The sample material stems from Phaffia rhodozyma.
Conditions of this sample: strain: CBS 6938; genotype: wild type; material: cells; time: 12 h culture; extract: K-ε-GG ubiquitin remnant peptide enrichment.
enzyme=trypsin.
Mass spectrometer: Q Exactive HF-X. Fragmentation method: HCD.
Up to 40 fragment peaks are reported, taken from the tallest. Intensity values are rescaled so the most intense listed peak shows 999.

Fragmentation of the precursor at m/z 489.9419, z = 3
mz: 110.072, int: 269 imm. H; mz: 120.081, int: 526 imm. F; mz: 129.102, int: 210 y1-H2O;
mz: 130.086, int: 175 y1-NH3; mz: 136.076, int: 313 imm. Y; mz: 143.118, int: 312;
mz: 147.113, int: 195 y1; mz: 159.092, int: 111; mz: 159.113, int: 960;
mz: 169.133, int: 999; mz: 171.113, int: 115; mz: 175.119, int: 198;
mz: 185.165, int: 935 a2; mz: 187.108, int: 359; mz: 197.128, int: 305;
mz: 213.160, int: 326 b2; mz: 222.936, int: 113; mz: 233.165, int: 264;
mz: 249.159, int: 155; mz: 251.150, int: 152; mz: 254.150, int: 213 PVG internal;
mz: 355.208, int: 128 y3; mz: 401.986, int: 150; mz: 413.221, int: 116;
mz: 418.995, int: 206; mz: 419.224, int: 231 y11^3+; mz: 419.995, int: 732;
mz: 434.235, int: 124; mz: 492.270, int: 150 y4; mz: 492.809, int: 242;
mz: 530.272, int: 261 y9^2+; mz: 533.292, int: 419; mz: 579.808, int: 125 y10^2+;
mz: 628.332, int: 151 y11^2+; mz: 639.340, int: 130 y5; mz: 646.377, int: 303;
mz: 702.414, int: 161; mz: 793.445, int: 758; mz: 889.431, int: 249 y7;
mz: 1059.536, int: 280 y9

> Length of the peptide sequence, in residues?
It contains 13 residues.

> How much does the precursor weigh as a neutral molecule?
1466.804 Da, where the mass equals 3 times (m/z − 1.00728).

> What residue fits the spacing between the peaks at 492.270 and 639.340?
The gap equals 147.070 and corresponds to phenylalanine (F), which has a residue mass of 147.068.

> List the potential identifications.
IVPVGLSYFHAHK (prob. 0.99)